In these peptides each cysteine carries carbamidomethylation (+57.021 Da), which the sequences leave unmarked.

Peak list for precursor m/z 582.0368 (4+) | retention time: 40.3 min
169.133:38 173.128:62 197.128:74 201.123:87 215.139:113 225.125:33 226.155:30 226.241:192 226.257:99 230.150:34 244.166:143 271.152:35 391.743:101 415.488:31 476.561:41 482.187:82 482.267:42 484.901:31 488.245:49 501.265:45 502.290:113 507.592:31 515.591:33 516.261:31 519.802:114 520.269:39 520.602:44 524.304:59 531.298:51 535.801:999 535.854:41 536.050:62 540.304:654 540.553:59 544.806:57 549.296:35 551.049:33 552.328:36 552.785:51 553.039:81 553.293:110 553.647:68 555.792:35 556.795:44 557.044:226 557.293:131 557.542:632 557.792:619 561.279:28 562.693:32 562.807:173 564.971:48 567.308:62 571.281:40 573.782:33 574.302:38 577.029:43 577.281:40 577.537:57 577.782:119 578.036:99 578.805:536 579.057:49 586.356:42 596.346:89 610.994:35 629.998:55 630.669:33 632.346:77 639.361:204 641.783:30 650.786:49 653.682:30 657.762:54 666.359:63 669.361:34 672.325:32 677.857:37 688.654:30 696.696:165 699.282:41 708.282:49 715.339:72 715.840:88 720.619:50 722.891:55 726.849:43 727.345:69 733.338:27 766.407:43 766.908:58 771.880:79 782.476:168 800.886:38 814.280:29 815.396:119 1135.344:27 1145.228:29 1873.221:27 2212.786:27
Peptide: RNS(ph)FGGDKENETKPVQLTPK (prob. 85%)
Modified residues: phosphorylation on S3 | Chemical formula: C96H158N29O36P | Precursor neutral mass: 2324.118 Da | Order not fixed by the main ion series: R1-N2, F4-D7, K8-E11, P14-V15, Q16-T18, P19-K20
Annotated peaks: y2-H2O = 226.155; y2 = 244.166; b2 = 271.152; y7++ = 391.743; p-H3PO4++++ = 557.542; p-H3PO4++++ isotope = 557.792; p-H2O++++ = 577.537; p-NH3++++ = 577.782; p-NH3++++ isotope = 578.036; y5 = 586.356; y17+++ = 629.998; b11++ = 657.762; b12-H2O++ = 699.282; b12++ = 708.282; y7 = 782.476; b7 = 814.280

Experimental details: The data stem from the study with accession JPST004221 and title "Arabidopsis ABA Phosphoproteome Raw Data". The material is from Arabidopsis thaliana. Conditions of this sample: strain: Col-0; genotype: wild type; material: root; treatment: abscisic acid (ABA); dose: 50 µM; time: 0 min; extract: phosphopeptide enrichment (HAMMOC). Proteolysis was carried out with trypsin. The peptide ions were fragmented by HCD; the mass spectrometer was Q Exactive.